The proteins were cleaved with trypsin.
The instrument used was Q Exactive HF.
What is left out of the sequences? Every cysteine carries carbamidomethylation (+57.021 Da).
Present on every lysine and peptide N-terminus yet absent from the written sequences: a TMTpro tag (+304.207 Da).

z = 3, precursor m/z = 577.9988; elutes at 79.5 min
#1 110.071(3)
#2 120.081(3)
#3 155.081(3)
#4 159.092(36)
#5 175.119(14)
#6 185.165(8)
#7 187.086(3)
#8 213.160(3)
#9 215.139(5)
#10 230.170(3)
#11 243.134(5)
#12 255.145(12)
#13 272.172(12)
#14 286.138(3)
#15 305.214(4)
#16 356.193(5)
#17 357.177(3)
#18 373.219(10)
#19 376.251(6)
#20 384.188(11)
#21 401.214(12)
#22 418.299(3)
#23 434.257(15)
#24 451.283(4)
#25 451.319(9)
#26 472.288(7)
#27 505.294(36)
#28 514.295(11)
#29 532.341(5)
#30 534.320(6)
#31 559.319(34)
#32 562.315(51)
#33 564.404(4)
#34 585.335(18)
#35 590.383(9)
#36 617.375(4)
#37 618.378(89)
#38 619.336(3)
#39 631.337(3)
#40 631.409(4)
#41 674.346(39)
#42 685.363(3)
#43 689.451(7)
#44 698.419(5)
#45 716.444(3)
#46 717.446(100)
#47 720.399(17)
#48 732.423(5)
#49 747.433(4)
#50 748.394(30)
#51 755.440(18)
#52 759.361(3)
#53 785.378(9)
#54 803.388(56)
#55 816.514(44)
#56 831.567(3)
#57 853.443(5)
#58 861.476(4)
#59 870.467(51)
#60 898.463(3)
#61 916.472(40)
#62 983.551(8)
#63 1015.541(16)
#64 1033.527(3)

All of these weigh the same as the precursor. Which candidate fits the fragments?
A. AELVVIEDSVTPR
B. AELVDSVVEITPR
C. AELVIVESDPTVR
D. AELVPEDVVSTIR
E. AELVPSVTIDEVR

Best fit: A

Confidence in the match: confident, 99%
Assignments: y1 175.119; internal LV-28 185.165; internal LV 213.160; internal EL-28 215.139; internal EL 243.134; y2-17 255.145; y2 272.172; intact tag 305.214; y3-17 356.193; y3 373.219; b1 376.251; y4 472.288; b2 505.294; y5 559.319; a3 590.383; b3 618.378; y6 674.346; a4 689.451; b4 717.446; y7-18 785.378; y7 803.388; b5 816.514; y8-18 898.463; y8 916.472; y9 1015.541